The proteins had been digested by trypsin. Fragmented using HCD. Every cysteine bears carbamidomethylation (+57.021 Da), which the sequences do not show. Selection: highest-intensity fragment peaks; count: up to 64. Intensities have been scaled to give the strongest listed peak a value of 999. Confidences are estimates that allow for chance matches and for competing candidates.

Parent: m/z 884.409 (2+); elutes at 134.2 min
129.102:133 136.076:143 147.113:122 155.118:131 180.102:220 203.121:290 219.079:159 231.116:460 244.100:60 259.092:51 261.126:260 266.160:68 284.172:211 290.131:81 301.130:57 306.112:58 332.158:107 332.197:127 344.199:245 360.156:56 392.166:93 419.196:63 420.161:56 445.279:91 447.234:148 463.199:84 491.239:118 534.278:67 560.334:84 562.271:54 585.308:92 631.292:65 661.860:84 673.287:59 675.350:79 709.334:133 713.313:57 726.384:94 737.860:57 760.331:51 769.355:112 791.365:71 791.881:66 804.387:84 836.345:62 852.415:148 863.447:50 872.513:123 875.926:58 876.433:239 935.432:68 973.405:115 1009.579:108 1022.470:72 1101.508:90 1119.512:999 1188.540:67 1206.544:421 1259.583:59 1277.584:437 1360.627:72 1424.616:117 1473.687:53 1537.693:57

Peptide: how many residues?
Number of residues: 15.

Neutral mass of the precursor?
Neutral mass: 1766.803 Da; formula: (m/z − 1.00728) × 2.

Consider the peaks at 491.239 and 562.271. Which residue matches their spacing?
Difference 71.032, in line with alanine (A) (residue mass 71.037).

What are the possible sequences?
VMLM(ox)ASPSMEDLYHK
Chance of being right: 0.99

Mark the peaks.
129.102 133 y1-H2O
136.076 143 immonium Y
147.113 122 y1
155.118 131 ?
180.102 220 ?
203.121 290 a2
219.079 159 int(M(ox)A)
231.116 460 b2
244.100 60 ?
259.092 51 ?
261.126 260 int(LM(ox))
266.160 68 y2-H2O
284.172 211 y2
290.131 81 ?
301.130 57 int(YH)
306.112 58 int(M(ox)AS)
332.158 107 ?
332.197 127 ?
344.199 245 b3
360.156 56 ?
392.166 93 int(MLM(ox))
419.196 63 int(LM(ox)AS)
420.161 56 ?
445.279 91 ?
447.234 148 y3
463.199 84 ?
491.239 118 b4
534.278 67 a5
560.334 84 ?
562.271 54 b5
585.308 92 b6-CH4SO
631.292 65 b6-H2O
661.860 84 ?
673.287 59 int(PSMEDL)
675.350 79 y5
709.334 133 ?
713.313 57 ?
726.384 94 ?
737.860 57 ?
760.331 51 ?
769.355 112 y13^2
791.365 71 ?
791.881 66 ?
804.387 84 y6
836.345 62 ?
852.415 148 parent-CH4SO^2
863.447 50 ?
872.513 123 ?
875.926 58 ?
876.433 239 ?
935.432 68 y7
973.405 115 ?
1009.579 108 ?
1022.470 72 y8
1101.508 90 y9-H2O
1119.512 999 y9
1188.540 67 y10-H2O
1206.544 421 y10
1259.583 59 y11-H2O
1277.584 437 y11
1360.627 72 y12-CH4SO
1424.616 117 y12
1473.687 53 ?
1537.693 57 y13

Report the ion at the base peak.
The ion at m/z 1119.512 is y9, corresponding to the last 9 residues (PSMEDLYHK), charge 1+.